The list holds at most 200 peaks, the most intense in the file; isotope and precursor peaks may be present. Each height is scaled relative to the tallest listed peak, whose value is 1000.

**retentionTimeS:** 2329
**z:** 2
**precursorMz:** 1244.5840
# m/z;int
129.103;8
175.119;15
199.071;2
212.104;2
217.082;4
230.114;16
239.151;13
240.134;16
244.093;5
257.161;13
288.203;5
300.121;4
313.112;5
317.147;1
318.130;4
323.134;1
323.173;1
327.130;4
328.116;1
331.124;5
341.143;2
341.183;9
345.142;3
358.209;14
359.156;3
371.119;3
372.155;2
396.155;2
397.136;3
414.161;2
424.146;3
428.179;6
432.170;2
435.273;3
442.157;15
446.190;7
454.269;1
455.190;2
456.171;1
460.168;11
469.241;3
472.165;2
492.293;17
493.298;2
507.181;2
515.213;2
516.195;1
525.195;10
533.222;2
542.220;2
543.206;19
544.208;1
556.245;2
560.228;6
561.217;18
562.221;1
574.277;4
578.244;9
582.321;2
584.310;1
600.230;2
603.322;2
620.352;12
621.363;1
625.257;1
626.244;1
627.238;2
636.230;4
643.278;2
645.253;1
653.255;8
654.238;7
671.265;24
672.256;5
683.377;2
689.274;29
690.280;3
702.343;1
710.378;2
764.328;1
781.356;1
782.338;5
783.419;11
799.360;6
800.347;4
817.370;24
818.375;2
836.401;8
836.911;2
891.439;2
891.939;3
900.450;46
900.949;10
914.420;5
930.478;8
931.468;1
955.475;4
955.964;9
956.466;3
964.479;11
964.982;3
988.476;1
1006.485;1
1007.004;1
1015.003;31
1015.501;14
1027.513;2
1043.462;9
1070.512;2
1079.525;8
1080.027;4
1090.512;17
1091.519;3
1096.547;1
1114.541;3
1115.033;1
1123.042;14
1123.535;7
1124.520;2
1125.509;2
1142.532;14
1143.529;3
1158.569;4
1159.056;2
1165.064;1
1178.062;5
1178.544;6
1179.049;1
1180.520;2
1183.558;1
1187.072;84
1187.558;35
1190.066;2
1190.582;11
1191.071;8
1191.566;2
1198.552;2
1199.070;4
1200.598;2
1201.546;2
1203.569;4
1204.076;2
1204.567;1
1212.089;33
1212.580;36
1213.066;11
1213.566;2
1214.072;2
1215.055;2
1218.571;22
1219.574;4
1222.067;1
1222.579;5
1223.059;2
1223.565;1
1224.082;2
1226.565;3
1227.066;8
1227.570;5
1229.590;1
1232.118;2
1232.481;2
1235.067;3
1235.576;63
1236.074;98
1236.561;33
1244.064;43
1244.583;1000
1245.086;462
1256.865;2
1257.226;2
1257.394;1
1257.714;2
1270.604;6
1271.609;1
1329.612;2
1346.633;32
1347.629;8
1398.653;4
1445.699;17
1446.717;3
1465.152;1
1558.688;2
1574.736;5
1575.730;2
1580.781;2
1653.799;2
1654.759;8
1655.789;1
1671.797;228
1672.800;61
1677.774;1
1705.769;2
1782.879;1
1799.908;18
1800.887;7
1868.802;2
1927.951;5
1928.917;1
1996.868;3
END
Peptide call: DGASETQKPEVQQC[Carbamidomethyl]FYQGFIR (99%)
Modifications: carbamidomethylation on C14 | Calculated monoisotopic mass: 2487.1489 Da | Mass error: +1.8 ppm | Matched intensity: 85% | Bonds covered: 20 of 20 | Neutral mass: 2487.153 Da | Order not shown by the fragments: none
Ions assigned:
y1: 175.119
y2: 288.203
y3: 435.273
y4: 492.293
y5: 620.352
y6: 783.419
y7: 930.478
y8: 1090.512
y9: 1218.571
y10: 1346.633
y11: 1445.699
y12: 1574.736
y13: 1671.797
y13^2: 836.401
y14: 1799.908
y14^2: 900.450
y15: 1927.951
y15^2: 964.479
y16^2: 1015.003
y17^2: 1079.525
y18^2: 1123.042
y19^2: 1158.569
y20^2: 1187.072
b3: 244.093
b4: 331.124
b5: 460.168
b6: 561.217
b7: 689.274
b8: 817.370
b9: 914.420
b10: 1043.462
b11: 1142.532
b12: 1270.604
b13: 1398.653
b14: 1558.688
b16: 1868.802
b17: 1996.868
y5-NH3: 603.322
y9-NH3: 1201.546
y10-NH3: 1329.612
y13-H2O: 1653.799
y13-NH3: 1654.759
y14-NH3: 1782.879
y14-H2O^2: 891.439
y14-NH3^2: 891.939
y15-H2O^2: 955.475
y15-NH3^2: 955.964
y16-NH3^2: 1006.485
y17-H2O^2: 1070.512
y20-H2O^2: 1178.062
b4-H2O: 313.112
b5-H2O: 442.157
b6-H2O: 543.206
b7-H2O: 671.265
b8-H2O: 799.360
b8-NH3: 800.347
b11-H2O: 1124.520
b11-NH3: 1125.509
a5: 432.170
a6: 533.222
a11: 1114.541
precursor-H2O^2: 1235.576
precursor^2: 1244.583
SE-H2O internal: 199.071
TQ-H2O internal: 212.104
SE internal: 217.082
TQ internal: 230.114
QK internal: 257.161
SET-H2O internal: 300.121
SET internal: 318.130
ETQ-H2O internal: 341.143
GASE internal: 345.142
TQK internal: 358.209
ETQ internal: 359.156
SETQ internal: 446.190
KPEV internal: 454.269
y4 M+1: 493.298
b6-H2O M+1: 544.208
b6 M+1: 562.221
b7 M+1: 690.280
b8 M+1: 818.375
y14^2 M+1: 900.949
y15-NH3^2 M+1: 956.466
y15^2 M+1: 964.982
y16^2 M+1: 1015.501
y17^2 M+1: 1080.027
y8 M+1: 1091.519
y18^2 M+1: 1123.535
b11 M+1: 1143.529
y9 M+1: 1219.574
precursor-H2O^2 M+1: 1236.074
precursor^2 M+1: 1245.086
b12 M+1: 1271.609
y10 M+1: 1347.629
y12 M+1: 1575.730
y13 M+1: 1672.800

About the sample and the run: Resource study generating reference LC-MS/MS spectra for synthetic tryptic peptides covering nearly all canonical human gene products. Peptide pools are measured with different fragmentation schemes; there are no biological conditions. Experimental condition: run type: standard. Precursors were fragmented using HCD. Source: synthetic peptides.